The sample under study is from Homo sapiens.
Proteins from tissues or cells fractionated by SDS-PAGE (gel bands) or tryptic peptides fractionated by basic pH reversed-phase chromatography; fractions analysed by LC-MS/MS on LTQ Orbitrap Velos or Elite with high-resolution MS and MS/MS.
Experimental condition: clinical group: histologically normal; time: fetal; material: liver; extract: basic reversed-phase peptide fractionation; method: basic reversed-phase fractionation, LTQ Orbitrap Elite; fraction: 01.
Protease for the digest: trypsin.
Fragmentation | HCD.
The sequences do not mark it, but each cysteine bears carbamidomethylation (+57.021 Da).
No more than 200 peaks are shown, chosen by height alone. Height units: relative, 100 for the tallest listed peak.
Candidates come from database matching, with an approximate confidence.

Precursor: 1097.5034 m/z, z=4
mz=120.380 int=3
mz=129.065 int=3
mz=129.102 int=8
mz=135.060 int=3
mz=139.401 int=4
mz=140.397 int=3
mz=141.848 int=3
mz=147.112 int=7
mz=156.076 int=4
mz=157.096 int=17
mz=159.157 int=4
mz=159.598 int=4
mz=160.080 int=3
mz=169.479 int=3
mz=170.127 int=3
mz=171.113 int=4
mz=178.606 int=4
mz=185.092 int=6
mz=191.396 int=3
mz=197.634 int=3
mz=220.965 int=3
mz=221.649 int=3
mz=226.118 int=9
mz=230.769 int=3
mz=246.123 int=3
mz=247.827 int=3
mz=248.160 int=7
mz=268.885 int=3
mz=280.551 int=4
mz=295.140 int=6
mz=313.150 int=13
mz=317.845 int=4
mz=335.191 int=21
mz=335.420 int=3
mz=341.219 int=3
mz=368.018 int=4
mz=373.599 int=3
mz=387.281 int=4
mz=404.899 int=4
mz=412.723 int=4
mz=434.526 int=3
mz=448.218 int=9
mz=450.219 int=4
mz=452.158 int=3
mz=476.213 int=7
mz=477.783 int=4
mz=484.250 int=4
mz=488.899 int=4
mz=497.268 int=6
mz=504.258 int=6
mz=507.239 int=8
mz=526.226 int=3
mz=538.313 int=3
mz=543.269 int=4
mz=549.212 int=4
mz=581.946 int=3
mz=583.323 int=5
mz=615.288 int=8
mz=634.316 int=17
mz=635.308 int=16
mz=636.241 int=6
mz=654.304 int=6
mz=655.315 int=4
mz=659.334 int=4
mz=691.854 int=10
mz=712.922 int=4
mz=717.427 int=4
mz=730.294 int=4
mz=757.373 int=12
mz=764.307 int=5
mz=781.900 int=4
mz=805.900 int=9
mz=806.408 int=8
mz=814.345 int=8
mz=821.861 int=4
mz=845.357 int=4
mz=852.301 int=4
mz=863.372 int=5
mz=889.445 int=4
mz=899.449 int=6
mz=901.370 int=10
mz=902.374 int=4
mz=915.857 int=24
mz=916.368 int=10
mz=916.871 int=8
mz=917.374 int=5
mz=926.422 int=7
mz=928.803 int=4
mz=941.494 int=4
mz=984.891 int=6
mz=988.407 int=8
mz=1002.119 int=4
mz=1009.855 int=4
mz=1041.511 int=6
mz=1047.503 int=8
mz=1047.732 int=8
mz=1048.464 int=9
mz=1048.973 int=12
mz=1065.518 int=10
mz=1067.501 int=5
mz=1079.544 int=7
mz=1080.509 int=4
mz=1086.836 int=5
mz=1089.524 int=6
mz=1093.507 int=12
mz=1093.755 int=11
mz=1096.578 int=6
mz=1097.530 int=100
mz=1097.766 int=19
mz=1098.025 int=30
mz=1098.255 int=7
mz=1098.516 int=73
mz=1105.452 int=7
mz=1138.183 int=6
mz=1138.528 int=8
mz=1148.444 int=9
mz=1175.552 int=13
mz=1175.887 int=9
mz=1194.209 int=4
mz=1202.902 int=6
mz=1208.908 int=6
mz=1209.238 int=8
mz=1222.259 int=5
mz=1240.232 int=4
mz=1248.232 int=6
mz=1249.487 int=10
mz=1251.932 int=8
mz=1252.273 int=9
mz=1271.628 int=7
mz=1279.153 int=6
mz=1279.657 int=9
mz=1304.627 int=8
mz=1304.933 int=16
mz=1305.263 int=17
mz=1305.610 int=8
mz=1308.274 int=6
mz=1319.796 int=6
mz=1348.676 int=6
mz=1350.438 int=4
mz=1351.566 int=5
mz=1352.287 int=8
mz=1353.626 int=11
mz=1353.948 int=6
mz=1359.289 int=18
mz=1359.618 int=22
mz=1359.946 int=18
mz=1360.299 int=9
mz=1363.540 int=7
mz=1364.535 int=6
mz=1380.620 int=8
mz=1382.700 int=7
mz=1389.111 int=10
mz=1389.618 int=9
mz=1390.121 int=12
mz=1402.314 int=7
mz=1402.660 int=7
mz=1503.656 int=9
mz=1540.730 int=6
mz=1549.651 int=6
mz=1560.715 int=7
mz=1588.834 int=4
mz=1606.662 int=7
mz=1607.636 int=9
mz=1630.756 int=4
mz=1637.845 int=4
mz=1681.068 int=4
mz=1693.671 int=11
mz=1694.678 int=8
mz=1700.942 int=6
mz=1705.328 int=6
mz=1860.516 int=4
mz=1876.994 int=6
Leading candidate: SPQYCQVIHRLPMPNLKDELHHSGWNTCSSCFGDSTK
Match probability: 0.99
Runners-up: none found
Modifications: only the fixed ones; Chemical formula: C187H284N56O59S4; Calculated monoisotopic mass: 4385.9827 Da; Precursor error: +0.4 ppm; Explained intensity: 29%; Bonds covered: 24 of 36; Protein: Methanethiol oxidase (SELENBP1, Q13228); Location: 53-89; Order taken from the database: S1-P2, I8-R10, P12-M13, P14-D18, E19-H21, S23-W25
Marked peaks: 147.112 y1, 248.160 y2, 335.191 y3, 450.219 y4, 507.239 y5, 654.304 y6, 814.345 y7, 901.370 y8, 988.407 y9, 1148.444 y10, 1249.487 y11, 1363.540 y12, 1693.671 y15, 915.857 y16^2, 1105.452 y19^2, 1389.111 y24^2, 926.422 y24^3, 1175.552 y30^3, 185.092 b2, 313.150 b3, 476.213 b4, 636.241 b5, 764.307 b6, 863.372 b7, 635.308 b10^2, 1382.700 b11, 691.854 b11^2, 805.900 b13^2, 1279.153 b21^2, 1080.509 b27^3, 1380.620 b35^3, 129.102 y1-H2O, 295.140 b3-H2O, 845.357 b7-H2O, 157.096 a2, 448.218 a4, 341.219 internal-QVI, 452.158 internal-QYC, 549.212 internal-PQYC, 806.408 b13^2 isotope, 902.374 y8 isotope, 1175.887 y30^3 isotope, 1279.657 b21^2 isotope, 1364.535 y12 isotope, 1389.618 y24^2 isotope, 1390.121 y24^2 2nd isotope, 1694.678 y15 isotope